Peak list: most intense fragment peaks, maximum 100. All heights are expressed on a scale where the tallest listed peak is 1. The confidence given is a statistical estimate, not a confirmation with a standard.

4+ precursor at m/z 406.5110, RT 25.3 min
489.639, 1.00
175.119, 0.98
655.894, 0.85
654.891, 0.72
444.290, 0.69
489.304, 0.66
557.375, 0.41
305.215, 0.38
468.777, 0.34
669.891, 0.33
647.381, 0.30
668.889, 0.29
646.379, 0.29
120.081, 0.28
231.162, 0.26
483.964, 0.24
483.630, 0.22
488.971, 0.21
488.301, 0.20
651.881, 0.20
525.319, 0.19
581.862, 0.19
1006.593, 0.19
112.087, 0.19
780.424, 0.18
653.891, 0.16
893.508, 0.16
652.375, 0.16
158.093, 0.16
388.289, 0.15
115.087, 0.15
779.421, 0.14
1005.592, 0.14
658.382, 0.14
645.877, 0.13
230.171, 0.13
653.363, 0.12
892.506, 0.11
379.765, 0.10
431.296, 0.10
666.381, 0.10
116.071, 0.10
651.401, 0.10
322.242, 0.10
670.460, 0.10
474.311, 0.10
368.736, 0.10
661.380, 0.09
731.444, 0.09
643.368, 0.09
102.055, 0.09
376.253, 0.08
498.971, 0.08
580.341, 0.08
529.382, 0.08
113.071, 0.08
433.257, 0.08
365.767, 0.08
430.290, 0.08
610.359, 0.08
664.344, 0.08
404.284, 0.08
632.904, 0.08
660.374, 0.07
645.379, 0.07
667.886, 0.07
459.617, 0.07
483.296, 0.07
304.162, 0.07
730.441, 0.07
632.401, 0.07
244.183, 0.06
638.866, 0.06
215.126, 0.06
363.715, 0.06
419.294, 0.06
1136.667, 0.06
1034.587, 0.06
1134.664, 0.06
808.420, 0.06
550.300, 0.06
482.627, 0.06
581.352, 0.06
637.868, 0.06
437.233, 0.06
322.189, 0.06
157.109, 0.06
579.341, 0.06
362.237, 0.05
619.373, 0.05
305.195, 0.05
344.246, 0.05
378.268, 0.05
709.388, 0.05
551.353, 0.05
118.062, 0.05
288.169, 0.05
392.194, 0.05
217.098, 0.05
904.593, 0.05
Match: [TMTpro]-RLLAEK[TMTpro]ER
How sure: secure, 99%
Modified residues: a TMTpro tag on the N-terminus and a TMTpro tag on K6
Chemical formula: C59[13C]14H129N17[15N]4O19
Mass error: +1.5 ppm
Share of listed intensity explained: 28%
Cleavages seen: 7 of 7
Species: Mus musculus
Observed mass: 1622.015 Da
Order not shown by the fragments: none
Peak annotations: {"175.12": "y1", "304.16": "y2", "368.74": "y3^2", "433.26": "y4^2", "468.78": "y5^2", "525.32": "y6^2", "581.86": "y7^2", "231.16": "b1^2", "344.25": "b3^2", "379.77": "b4^2", "444.29": "b5^2", "157.11": "y1-H2O", "158.09": "y1-NH3", "557.38": "b2-NH3", "670.46": "b3-NH3", "102.06": "imm. E", "112.09": "imm. R-NH3", "305.22": "whole tag"}

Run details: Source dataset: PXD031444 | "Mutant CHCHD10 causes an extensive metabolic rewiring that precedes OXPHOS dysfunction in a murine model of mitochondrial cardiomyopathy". The sample was prepared from Mus musculus. The digestion used trypsin. MS/MS on Orbitrap Fusion Lumos, fragmentation by HCD.